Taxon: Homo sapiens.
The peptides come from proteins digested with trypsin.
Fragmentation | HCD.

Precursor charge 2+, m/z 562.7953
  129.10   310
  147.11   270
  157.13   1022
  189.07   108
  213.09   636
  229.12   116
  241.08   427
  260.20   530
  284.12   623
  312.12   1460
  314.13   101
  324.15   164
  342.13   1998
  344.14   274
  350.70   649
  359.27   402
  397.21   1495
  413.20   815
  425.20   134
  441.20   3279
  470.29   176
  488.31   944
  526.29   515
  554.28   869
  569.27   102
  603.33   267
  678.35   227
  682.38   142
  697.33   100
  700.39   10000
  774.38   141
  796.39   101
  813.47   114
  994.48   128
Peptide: [Gln->pyro-Glu]-QEAIPDEVIK
Conf.: very high, 99%
Other candidates: none found
Molecular formula: C50H81N11O18 | Matched intensity: 88% | Order not shown by the fragments: Q1-E2
Fragment matches:
129.10 → y1-H2O+
147.11 → y1+
213.09 → a2+
229.12 → EV internal
241.08 → b2+
260.20 → y2+
284.12 → a3+
312.12 → b3+
342.13 → PDE internal
344.14 → DEV internal
350.70 → y6++
359.27 → y3+
397.21 → a4+
425.20 → b4+
441.20 → PDEV internal
470.29 → y4-H2O+
488.31 → y4+
554.28 → precursor-NH3++
603.33 → y5+
682.38 → y6-H2O+
700.39 → y6+
813.47 → y7+